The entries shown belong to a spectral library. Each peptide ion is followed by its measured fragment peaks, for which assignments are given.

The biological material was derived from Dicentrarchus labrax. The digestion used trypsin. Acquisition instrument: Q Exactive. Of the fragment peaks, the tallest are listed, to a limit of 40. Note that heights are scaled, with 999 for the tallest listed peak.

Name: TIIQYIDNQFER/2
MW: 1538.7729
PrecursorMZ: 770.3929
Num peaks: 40
120.081 67 imm F
129.103 94
130.065 63
131.118 98
136.076 109 imm Y
143.118 49
147.113 74
175.119 195 y_1
187.144 999 a_2
202.082 44
215.139 680 b_2
225.123 62
242.150 348 internal IQ
264.134 60
304.161 55 y_2
316.150 50
328.223 97 b_3
345.250 49
361.208 58
405.214 92 internal IQY
451.230 68 y_3
456.281 63 b_4
483.304 43
597.781 77 y_9-H2O++
669.383 65
676.303 43 y_5-NH3
693.332 445 y_5
756.413 46
791.330 53 y_6-NH3
805.395 107
808.358 459 y_6
918.478 72
921.443 517 y_7
985.468 48
1003.476 48
1084.506 710 y_8
1194.554 62 y_9-H2O
1195.541 130 y_9-NH3
1212.564 294 y_9
1325.651 164 y_10
Assignment confidence: 0.99